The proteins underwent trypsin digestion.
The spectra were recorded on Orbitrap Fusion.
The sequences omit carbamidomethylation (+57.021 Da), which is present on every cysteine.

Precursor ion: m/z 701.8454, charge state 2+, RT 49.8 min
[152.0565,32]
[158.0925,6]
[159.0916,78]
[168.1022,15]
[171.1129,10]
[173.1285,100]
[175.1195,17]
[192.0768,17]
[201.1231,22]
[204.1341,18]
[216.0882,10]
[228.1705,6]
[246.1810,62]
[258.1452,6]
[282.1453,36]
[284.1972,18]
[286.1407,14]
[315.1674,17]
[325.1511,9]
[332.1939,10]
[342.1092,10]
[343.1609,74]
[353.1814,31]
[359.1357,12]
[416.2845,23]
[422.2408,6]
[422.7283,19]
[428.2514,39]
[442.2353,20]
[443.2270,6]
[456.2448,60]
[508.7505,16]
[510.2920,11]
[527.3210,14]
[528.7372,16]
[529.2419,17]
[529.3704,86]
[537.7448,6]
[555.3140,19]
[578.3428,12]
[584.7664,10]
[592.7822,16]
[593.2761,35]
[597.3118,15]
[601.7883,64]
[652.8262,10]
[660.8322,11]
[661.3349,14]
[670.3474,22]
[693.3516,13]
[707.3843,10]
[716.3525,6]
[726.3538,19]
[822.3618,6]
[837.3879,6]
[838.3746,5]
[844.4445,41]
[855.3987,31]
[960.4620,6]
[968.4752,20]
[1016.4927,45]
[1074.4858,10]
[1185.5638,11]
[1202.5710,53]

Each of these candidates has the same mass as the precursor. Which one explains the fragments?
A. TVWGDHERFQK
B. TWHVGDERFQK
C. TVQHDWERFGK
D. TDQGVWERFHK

Answer: A

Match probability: 99%
Fragment assignments:
a2	173.13
immonium W	159.09
y9++	601.79
y9	1202.57
y8	1016.49
y6	844.44
y9-NH3++	593.28
b2	201.12
y6++	422.73
y9-H2O++	592.78
y8++	508.75
int WGD	359.14
y4	578.34
y5	707.38
y3	422.24
y2-NH3	258.15